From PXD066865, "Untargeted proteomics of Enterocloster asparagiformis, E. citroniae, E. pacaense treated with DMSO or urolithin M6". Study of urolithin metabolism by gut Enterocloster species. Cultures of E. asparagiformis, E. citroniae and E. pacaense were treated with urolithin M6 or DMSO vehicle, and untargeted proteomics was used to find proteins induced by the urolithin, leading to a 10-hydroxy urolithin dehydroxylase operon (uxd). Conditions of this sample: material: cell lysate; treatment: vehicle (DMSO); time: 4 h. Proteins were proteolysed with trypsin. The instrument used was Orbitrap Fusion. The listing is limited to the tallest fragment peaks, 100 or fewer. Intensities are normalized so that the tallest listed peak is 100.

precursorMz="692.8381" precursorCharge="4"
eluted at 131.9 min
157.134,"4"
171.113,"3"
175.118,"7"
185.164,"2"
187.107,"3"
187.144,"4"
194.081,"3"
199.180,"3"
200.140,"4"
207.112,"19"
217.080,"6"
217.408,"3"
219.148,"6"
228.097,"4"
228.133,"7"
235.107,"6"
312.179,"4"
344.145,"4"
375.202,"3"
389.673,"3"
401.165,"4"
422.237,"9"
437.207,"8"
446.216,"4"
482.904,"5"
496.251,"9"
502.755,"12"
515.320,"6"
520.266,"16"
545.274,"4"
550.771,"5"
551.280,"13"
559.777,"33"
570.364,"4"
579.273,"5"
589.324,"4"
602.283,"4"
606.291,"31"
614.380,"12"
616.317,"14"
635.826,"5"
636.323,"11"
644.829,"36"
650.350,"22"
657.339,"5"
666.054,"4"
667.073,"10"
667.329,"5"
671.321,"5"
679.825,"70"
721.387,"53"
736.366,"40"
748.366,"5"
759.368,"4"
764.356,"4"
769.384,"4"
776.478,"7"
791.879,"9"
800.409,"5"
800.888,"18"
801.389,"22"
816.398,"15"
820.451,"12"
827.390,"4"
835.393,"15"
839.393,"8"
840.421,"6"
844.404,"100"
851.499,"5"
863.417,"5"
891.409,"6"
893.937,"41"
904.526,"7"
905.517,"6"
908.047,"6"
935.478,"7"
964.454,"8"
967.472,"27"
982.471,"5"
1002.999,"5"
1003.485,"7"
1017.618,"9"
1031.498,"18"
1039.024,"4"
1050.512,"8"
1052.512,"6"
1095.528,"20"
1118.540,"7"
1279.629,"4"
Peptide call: AYSSAVGAGAFVSEIFGDEAEELRHR (confidence 99%)
Modified residues: none
Theoretical neutral mass: 2767.3202 Da
Species: Enterocloster citroniae
Explained peaks: {"171.113": "internal-AV", "175.118": "y1", "187.107": "internal-VS", "207.112": "a2", "217.080": "internal-SE", "228.133": "internal-AVG", "235.107": "b2", "312.179": "y2", "375.202": "internal-GAFV", "520.266": "y8++", "551.280": "a6", "579.273": "b6", "606.291": "y10++", "679.825": "y11++", "736.366": "y12++", "764.356": "b9", "791.879": "y13-H2O++", "800.888": "y13++", "801.389": "y13++ isotope", "816.398": "y23+++", "835.393": "b10", "844.404": "y14++", "893.937": "y15++", "964.454": "b11-H2O", "967.472": "y16++", "1002.999": "y17++", "1031.498": "y18++", "1095.528": "y20++"}